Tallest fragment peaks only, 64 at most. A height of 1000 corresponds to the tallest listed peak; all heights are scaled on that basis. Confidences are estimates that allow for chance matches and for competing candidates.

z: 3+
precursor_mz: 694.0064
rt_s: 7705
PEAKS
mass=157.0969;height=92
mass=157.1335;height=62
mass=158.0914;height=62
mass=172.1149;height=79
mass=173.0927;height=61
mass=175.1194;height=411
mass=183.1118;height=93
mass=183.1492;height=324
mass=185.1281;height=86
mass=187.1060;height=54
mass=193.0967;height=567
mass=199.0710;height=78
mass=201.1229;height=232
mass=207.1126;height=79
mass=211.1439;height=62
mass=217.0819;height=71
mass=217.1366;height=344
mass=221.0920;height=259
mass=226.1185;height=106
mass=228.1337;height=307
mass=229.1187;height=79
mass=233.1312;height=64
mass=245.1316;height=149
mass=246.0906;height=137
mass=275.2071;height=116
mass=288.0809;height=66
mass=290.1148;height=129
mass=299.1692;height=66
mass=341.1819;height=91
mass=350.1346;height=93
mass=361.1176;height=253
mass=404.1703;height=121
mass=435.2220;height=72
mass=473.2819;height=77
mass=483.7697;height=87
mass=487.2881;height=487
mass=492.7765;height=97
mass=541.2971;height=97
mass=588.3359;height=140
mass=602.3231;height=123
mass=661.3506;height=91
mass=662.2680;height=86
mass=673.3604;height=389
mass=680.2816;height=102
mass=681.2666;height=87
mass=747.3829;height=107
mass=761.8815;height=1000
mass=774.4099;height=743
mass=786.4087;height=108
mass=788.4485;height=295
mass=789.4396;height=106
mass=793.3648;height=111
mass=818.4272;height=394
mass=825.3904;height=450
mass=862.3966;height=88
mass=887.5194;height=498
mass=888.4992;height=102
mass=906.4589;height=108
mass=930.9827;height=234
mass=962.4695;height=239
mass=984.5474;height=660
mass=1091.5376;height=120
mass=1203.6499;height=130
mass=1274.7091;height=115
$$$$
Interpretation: EHHFELSSEPLTAENLAR, probability 99%
Modified residues: none | Molecular formula: C90H138N26O31 | Monoisotopic mass: 2079.0021 Da | Error: -2.3 ppm | Intensity explained: 26% | Cleavages seen: 9 of 17 | Source protein: UDP-N-acetyl-D-glucosamine 6-dehydrogenase (wbpA, G3XD94) | Location: 377-394 | Species: Pseudomonas aeruginosa | Observed mass: 2078.997 Da
Annotation: y1-NH3 158.0914, y1 175.1194, int(NLA) 299.1692, b3 404.1703, y4 473.2819, y9-H2O++ 483.7697, y9++ 492.7765, y5 602.3231, b5-H2O 662.2680, y6 673.3604, b5 680.2816, y7 774.4099, b6 793.3648, b7-H2O 862.3966, y9 984.5474
Likely co-fragmented peptide: GYINMDIASTQVSITPDKK (3+), giving b2 221.0920, y2 275.2071, y4 487.2881, y5 588.3359, y7 788.4485, y8 887.5194, y11 1203.6499

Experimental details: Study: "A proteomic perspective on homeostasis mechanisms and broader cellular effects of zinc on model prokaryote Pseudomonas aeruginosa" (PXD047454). Biological source: Pseudomonas aeruginosa PAO1. Cell pellets lysed in HEPES/SDS, benzonase, DTT/iodoacetamide, magnetic bead (SP3-like) clean-up, trypsin digestion; C18 nanoLC 240-min gradient on Q Exactive, DDA top10 and DIA 24 m/z windows. Recorded for this sample: material: cells; medium: M9 minimal medium; time: 16 h (mid-log phase). The peptides come from proteins digested with trypsin. The experiment used Q Exactive as its mass spectrometer.